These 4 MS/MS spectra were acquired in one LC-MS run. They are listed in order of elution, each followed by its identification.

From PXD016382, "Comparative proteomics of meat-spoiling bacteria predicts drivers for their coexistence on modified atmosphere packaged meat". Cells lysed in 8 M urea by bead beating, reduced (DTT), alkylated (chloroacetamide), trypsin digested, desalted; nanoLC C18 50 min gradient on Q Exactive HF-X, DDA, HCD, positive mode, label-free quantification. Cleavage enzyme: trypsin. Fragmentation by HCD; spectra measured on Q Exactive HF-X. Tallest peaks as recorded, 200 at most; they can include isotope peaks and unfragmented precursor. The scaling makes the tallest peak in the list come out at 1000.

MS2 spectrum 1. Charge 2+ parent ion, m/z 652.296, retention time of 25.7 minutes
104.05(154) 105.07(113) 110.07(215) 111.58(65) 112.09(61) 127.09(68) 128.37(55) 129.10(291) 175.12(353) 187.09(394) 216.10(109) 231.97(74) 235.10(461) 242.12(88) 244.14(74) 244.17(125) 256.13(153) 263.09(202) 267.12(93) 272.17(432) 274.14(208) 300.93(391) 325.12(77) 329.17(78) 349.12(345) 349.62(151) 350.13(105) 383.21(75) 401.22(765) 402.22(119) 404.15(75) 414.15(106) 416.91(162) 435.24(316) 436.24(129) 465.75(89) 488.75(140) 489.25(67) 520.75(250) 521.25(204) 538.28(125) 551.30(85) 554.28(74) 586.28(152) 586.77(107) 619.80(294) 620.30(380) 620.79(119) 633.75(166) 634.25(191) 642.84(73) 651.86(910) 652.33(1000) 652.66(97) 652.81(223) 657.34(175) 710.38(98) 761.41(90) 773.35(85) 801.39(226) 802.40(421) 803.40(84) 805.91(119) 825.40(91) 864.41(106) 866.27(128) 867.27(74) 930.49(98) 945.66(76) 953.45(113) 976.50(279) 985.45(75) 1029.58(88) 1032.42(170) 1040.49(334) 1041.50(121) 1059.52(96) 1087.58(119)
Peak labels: 175.12 (y1 +R), 435.24 (y3 +PY), 710.38 (y5 +M(+15.99)K), 825.40 (y6 +D), 953.45 (y7 +Q), 1040.49 (y8 +S), 520.75 (y8^2+), 586.28 (y9^2+ +M), 263.09 (b2 +MM), 761.41 (y6-CH4SO), 976.50 (y8-CH4SO), 488.75 (y8-CH4SO^2+), 554.28 (y9-CH4SO^2+), 235.10 (a2), 619.80 (precursor-CH4SO^2+), 104.05 (immonium M), 112.09 (immonium R-NH3), 436.24 (y3 isotope), 489.25 (y8-CH4SO^2+ isotope), 521.25 (y8^2+ isotope), 586.77 (y9^2+ isotope), 620.30 (precursor-CH4SO^2+ isotope), 620.79 (precursor-CH4SO^2+ 2nd isotope), 1041.50 (y8 isotope)
Best hit: MMSQDM(+15.99)KPYR isolated at M+1 (confidence 99%)
PTMs: oxidation on M6; Chemical formula: C53H87N15O17S3; Bond coverage: 7 of 9; Order not shown by the fragments: M6-K7, P8-Y9

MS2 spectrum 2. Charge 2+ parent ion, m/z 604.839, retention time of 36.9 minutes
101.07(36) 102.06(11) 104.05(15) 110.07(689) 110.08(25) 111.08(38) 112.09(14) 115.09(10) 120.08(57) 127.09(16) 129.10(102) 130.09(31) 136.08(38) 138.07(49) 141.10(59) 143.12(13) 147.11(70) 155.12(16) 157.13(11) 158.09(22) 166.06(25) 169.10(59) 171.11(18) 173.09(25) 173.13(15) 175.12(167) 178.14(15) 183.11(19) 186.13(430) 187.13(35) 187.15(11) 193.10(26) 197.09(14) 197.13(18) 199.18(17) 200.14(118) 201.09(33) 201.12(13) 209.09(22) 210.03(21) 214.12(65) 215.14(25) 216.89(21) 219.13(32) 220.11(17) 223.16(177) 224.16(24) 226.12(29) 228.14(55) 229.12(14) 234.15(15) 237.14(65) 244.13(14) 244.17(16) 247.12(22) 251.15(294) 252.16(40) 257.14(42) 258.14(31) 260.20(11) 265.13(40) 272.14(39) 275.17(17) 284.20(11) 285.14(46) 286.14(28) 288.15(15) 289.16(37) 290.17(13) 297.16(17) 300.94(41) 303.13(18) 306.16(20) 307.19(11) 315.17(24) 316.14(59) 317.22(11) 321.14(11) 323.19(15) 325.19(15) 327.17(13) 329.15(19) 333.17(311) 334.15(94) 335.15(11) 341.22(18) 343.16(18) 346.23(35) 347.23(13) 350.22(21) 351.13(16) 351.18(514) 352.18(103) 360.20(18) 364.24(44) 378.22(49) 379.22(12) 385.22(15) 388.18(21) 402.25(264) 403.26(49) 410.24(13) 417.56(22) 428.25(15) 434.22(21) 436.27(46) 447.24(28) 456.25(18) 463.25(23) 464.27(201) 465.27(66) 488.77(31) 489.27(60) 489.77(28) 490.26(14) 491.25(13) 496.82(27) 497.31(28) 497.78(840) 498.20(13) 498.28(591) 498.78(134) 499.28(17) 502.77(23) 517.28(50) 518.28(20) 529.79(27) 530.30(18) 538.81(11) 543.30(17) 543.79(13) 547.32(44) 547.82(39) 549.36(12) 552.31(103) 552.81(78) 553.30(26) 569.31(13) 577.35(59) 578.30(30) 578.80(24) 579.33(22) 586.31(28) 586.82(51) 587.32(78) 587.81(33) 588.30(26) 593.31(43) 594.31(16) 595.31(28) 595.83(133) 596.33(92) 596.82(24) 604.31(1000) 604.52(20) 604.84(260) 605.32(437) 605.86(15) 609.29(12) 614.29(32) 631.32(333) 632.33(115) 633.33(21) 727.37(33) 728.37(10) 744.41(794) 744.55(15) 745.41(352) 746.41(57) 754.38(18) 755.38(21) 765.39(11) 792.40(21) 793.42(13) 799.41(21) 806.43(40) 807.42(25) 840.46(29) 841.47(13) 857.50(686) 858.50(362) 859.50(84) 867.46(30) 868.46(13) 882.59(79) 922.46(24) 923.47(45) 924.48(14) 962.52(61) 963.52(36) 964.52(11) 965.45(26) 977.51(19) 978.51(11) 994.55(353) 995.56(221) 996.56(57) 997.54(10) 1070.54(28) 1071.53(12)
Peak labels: 175.12 (y1 +R), 289.16 (y2 +N), 402.25 (y3 +I), 517.28 (y4 +D), 631.32 (y5 +N), 744.41 (y6 +I), 857.50 (y7 +L), 994.55 (y8 +H), 497.78 (y8^2+), 547.32 (y9^2+ +V), 214.12 (b2 +NV), 351.18 (b3 +H), 464.27 (b4 +L), 577.35 (b5 +I), 806.43 (b7 +ND), 158.09 (y1-NH3), 272.14 (y2-NH3), 385.22 (y3-NH3), 614.29 (y5-NH3), 840.46 (y7-NH3), 488.77 (y8-H2O^2+), 489.27 (y8-NH3^2+), 538.81 (y9-NH3^2+), 197.09 (b2-NH3), 333.17 (b3-H2O), 334.15 (b3-NH3), 447.24 (b4-NH3), 186.13 (a2), 323.19 (a3), 436.27 (a4), 549.36 (a5), 595.83 (precursor-NH3^2+), 200.14 (int. IN-CO), 201.12 (int. DI-CO), 223.16 (int. HL-CO), 228.14 (int. IN), 229.12 (int. DI), 237.14 (int. VH), 251.15 (int. HL), 341.22 (int. LIN), 343.16 (int. IND), 350.22 (int. VHL), 364.24 (int. HLI), 456.25 (int. LIND), 110.07 (immonium H), 112.09 (immonium R-NH3), 111.08 (immonium H isotope), 187.13 (a2 isotope), 224.16 (int. HL-CO isotope), 252.16 (int. HL isotope), 290.17 (y2 isotope), 335.15 (b3-NH3 isotope), 352.18 (b3 isotope), 403.26 (y3 isotope), 465.27 (b4 isotope), 498.28 (y8^2+ isotope), 498.78 (y8^2+ 2nd isotope), 518.28 (y4 isotope), 547.82 (y9^2+ isotope), 596.33 (precursor-NH3^2+ isotope), 632.33 (y5 isotope), 633.33 (y5 2nd isotope), 745.41 (y6 isotope), 746.41 (y6 2nd isotope), 841.47 (y7-NH3 isotope), 858.50 (y7 isotope), 859.50 (y7 2nd isotope), 995.56 (y8 isotope), 996.56 (y8 2nd isotope)
Best hit: NVHLINDINR isolated at M+1 (confidence 99%)
PTMs: none; Chemical formula: C51H86N18O16; Bond coverage: 9 of 9; Order not shown by the fragments: none

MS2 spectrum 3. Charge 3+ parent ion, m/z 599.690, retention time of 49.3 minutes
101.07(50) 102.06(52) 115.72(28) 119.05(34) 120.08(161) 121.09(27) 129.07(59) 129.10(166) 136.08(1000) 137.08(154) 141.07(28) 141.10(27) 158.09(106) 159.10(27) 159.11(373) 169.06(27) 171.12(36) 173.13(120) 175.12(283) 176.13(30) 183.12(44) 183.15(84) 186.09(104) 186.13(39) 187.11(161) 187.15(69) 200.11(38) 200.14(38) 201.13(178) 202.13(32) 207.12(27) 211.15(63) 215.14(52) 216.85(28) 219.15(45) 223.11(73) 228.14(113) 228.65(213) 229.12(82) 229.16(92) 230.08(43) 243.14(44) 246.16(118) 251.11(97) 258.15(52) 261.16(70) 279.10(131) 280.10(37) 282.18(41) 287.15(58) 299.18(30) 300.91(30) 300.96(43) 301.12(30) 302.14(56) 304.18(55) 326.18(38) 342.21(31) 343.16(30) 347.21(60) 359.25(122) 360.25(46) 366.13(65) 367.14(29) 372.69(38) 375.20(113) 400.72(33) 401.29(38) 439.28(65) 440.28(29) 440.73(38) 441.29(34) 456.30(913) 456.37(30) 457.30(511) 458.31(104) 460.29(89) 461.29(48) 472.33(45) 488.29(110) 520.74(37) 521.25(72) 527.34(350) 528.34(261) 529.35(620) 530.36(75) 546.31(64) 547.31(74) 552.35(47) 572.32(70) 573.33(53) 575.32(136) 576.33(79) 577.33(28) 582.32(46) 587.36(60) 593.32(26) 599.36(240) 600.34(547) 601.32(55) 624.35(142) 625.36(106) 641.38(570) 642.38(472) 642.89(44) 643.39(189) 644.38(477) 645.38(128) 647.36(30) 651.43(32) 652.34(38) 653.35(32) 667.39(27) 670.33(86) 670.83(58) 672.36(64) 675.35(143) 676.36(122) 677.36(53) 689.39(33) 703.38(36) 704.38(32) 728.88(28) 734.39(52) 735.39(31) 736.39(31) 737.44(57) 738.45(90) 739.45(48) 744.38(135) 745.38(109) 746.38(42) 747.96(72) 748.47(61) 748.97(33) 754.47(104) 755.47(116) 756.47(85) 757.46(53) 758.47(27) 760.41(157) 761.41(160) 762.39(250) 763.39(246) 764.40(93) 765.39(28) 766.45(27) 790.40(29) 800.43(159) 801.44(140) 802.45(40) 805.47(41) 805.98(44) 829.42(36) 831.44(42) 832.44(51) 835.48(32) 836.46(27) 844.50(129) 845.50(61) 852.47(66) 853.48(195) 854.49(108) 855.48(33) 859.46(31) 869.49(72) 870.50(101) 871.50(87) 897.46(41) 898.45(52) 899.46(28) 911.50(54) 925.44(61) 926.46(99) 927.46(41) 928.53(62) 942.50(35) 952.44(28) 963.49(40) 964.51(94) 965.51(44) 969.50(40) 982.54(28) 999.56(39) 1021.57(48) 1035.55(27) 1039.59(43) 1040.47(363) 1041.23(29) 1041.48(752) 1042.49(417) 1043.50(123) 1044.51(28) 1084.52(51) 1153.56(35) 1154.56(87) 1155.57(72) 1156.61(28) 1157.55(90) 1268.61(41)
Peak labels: 261.16 (y3 +GGK), 375.20 (y4 +N), 488.29 (y5 +I), 587.36 (y6 +V), 644.38 (y7 +G), 757.46 (y8 +I), 844.50 (y9 +S), 642.89 (y14^2+), 747.96 (y16^2+ +PI), 805.47 (y17^2+ +D), 187.11 (b2 +SV), 302.14 (b3 +D), 853.48 (b9), 1039.59 (b11 +VS), 129.10 (y1-H2O), 186.13 (y2-H2O), 835.48 (b9-H2O), 836.46 (b9-NH3), 1021.57 (b11-H2O), 159.11 (a2), 645.38 (y7 isotope), 748.47 (y16^2+ isotope), 748.97 (y16^2+ 2nd isotope), 758.47 (y8 isotope), 805.98 (y17^2+ isotope), 845.50 (y9 isotope), 854.49 (b9 isotope), 855.48 (b9 2nd isotope)
Best hit: SVDPIKGGVVSIGVINGGK isolated at M+1 (confidence 99%)
PTMs: none; Chemical formula: C79H138N22O25; Bond coverage: 11 of 18; Order not shown by the fragments: S1-V2, P4-I5, K6-V9, G17-K19

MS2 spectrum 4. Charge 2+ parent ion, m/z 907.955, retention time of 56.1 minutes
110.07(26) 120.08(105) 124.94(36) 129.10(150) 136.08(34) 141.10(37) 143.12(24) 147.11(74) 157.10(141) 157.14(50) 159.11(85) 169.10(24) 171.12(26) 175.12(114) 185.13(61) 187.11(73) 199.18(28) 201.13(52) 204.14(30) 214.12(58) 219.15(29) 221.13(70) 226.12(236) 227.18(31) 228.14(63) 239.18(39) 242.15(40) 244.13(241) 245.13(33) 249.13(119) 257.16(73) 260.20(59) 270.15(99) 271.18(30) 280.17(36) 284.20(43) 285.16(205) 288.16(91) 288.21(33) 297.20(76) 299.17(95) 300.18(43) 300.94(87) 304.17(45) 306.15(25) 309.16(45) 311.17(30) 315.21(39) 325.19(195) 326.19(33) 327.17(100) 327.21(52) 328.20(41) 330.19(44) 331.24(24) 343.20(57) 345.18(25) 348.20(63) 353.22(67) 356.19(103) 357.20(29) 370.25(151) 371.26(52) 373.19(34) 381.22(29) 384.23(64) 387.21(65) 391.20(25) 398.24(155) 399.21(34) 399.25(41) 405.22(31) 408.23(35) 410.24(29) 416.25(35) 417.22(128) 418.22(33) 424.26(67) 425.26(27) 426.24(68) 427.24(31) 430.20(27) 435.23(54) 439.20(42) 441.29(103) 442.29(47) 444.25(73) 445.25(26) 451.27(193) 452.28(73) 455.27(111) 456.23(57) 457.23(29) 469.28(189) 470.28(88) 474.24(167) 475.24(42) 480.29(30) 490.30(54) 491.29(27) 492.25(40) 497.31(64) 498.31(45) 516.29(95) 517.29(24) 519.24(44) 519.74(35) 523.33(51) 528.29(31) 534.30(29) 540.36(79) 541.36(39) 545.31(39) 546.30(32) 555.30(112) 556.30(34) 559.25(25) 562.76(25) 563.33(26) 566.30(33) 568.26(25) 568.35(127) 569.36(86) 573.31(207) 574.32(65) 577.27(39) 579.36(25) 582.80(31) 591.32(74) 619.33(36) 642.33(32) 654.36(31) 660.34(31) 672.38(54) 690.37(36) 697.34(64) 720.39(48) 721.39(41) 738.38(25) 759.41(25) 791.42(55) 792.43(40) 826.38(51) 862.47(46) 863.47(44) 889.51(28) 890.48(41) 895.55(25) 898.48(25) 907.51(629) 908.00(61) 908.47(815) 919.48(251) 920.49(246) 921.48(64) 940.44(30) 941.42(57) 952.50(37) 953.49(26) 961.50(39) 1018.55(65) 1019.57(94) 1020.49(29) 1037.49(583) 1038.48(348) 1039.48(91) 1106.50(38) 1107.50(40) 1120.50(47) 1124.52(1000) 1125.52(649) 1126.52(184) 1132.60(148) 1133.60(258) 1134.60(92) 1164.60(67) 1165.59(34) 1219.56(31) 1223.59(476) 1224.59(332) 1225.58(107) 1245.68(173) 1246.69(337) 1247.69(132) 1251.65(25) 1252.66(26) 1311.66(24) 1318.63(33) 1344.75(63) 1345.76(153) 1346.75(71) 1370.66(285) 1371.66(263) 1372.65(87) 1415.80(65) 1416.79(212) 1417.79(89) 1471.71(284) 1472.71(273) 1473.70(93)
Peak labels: 175.12 (y1 +R), 288.21 (y2 +L), 451.27 (y3 +Y), 566.30 (y4 +D), 697.34 (y5 +M), 826.38 (y6 +E), 940.44 (y7 +N), 1037.49 (y8 +P), 1124.52 (y9 +S), 562.76 (y9^2+), 1223.59 (y10 +V), 1370.66 (y11 +F), 1471.71 (y12 +T), 157.10 (b2 +GV), 244.13 (b3 +S), 343.20 (b4 +V), 444.25 (b5 +T), 591.32 (b6 +F), 271.18 (y2-NH3), 1106.50 (y9-H2O), 1107.50 (y9-NH3), 226.12 (b3-H2O), 325.19 (b4-H2O), 426.24 (b5-H2O), 573.31 (b6-H2O), 672.38 (b7-H2O), 759.41 (b8-H2O), 129.10 (a2), 315.21 (a4), 416.25 (a5), 563.33 (a6), 159.11 (int. VS-CO), 169.10 (int. VS-H2O), 187.11 (int. VS), 201.13 (int. VT), 221.13 (int. TF-CO), 249.13 (int. TF), 270.15 (int. SVT-H2O), 288.16 (int. SVT), 435.23 (int. SVTF), 120.08 (immonium F), 136.08 (immonium Y), 245.13 (b3 isotope), 326.19 (b4-H2O isotope), 427.24 (b5-H2O isotope), 445.25 (b5 isotope), 574.32 (b6-H2O isotope), 1038.48 (y8 isotope), 1039.48 (y8 2nd isotope), 1125.52 (y9 isotope), 1126.52 (y9 2nd isotope), 1224.59 (y10 isotope), 1371.66 (y11 isotope), 1472.71 (y12 isotope), 1473.70 (y12 2nd isotope)
Best hit: GVSVTFVSPNEMDYLR isolated at M+1 (confidence 99%)
PTMs: none; Chemical formula: C80H124N20O26S; Bond coverage: 14 of 15; Order not shown by the fragments: G1-V2